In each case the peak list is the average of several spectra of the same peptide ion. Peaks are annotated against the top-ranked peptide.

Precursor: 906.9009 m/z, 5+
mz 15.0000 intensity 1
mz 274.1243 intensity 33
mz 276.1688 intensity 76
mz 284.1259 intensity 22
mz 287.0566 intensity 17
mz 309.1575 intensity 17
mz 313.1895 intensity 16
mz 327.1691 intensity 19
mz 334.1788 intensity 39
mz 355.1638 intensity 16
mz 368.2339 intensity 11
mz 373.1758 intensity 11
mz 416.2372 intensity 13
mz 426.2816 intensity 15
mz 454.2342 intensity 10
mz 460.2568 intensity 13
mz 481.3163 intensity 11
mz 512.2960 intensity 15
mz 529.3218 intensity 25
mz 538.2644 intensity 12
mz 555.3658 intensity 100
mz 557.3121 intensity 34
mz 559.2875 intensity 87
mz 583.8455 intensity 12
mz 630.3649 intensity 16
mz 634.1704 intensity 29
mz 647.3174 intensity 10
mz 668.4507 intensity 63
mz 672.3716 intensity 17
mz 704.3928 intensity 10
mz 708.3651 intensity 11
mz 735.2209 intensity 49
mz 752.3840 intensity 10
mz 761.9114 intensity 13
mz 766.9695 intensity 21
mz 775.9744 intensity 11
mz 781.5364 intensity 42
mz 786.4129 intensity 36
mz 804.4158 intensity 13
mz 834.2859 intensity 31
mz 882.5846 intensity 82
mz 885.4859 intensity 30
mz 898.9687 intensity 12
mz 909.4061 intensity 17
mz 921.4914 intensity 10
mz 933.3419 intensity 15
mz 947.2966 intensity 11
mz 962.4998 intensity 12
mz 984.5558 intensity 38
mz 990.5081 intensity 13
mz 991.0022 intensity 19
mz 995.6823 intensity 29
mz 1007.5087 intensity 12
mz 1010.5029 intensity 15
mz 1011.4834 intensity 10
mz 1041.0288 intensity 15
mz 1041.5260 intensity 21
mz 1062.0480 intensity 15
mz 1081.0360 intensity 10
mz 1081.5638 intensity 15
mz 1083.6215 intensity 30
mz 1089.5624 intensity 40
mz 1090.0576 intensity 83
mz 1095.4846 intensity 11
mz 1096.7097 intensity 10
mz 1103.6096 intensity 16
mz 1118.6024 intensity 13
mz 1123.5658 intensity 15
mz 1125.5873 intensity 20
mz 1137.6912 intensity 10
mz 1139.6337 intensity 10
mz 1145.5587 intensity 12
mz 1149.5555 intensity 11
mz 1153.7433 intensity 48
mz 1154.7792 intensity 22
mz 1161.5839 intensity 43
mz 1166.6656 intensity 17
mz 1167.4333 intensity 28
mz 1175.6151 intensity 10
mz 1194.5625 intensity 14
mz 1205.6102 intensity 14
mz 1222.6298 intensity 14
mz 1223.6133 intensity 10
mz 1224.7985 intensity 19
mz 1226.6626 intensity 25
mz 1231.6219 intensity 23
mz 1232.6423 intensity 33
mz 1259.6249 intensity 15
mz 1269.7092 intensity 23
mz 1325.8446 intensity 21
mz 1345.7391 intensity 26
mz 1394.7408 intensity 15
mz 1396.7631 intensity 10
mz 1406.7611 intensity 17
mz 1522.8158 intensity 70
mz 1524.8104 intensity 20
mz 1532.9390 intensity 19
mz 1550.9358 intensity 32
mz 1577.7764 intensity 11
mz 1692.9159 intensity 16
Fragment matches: 309.1575: internal-PQT-H2O | 327.1691: internal-PQT | 555.3658: y5+ | 668.4507: y6+ | 766.9695: y15-H2O++ | 775.9744: y15++ | 781.5364: y7+ | 882.5846: y8+ | 885.4859: b17++ | 995.6823: y9+ | 1096.7097: y10+ | 1153.7433: y11+ | 1224.7985: y12+ | 1325.8446: y13+ | 1532.9390: y15-H2O+ | 1550.9358: y15+
Call: DATLLTN[Deamidated]RAAM[Oxidation]LGLPLTLRPYSPNSPAQPQTAGTLTLLPVALR, 0.50; DATLLTNRAAM[Oxidation]LGLPLTLRPYSPN[Deamidated]SPAQPQTAGTLTLLPVALR, 0.35
Same sequence; the site is what is uncertain.
Source protein: 4-hydroxythreonine-4-phosphate dehydrogenase (pdxA, P19624)

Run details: This sample is of Escherichia coli origin. The fragments were produced by HCD.